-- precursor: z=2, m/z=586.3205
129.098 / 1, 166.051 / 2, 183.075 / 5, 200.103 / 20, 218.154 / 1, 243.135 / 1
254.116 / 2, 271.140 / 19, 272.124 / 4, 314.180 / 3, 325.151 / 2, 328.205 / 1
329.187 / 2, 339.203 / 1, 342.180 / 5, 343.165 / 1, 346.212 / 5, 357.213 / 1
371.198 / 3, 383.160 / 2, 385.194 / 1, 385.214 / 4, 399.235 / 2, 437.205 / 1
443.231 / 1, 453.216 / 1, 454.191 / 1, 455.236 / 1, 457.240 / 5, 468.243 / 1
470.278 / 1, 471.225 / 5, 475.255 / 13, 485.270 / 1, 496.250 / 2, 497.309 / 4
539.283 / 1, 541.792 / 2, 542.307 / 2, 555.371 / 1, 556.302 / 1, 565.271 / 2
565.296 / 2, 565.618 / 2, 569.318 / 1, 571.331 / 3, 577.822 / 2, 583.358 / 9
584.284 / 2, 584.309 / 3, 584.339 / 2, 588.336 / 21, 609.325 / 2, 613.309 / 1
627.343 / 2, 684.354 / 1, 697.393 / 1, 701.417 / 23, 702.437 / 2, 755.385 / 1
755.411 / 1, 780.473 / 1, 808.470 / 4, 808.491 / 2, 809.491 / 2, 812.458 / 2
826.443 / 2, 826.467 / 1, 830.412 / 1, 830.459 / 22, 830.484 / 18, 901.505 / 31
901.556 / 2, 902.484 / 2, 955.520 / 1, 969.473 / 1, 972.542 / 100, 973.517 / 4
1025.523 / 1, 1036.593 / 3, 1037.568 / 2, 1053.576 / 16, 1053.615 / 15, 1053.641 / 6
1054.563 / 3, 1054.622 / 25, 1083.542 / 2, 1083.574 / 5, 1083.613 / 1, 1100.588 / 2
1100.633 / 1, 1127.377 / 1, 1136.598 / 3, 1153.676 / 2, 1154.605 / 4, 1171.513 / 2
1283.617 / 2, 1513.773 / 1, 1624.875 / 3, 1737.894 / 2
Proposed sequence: AQAAEIIEQAK
Conf.: confident, 99%
Next best: n/a
Modified residues: none | Chemical formula: C50H86N14O18 | Calculated monoisotopic mass: 1170.6245 Da | Mass error: +1.7 ppm | Matched intensity: 60% | Cleavages seen: 10 of 10 | Precursor neutral mass: 1170.626 Da | Stretches of unproven order: none
What each peak is:
y9 972.542
y8 901.505
y6 701.417
y7 830.459
y5 588.336
b2 200.103
b3 271.140
y4 475.255
y3 346.212
b5 471.225
b4 342.180
y4-H2O 457.240
b2-NH3 183.075
y10-NH3 1083.574
AAE internal 272.124
b6 584.309
IEQ internal 371.198
b8 826.443
y10-H2O++ 541.792
y10 1100.588
b4-NH3 325.151
b3-NH3 254.116
y3-NH3 329.187
y7-H2O 812.458
EI internal 243.135
y2 218.154
b7 697.393
y9-NH3 955.520
b10 1025.523
b5-H2O 453.216
a5 443.231
b5-NH3 454.191

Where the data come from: Protease for the digest: trypsin. MS used: Q Exactive HF.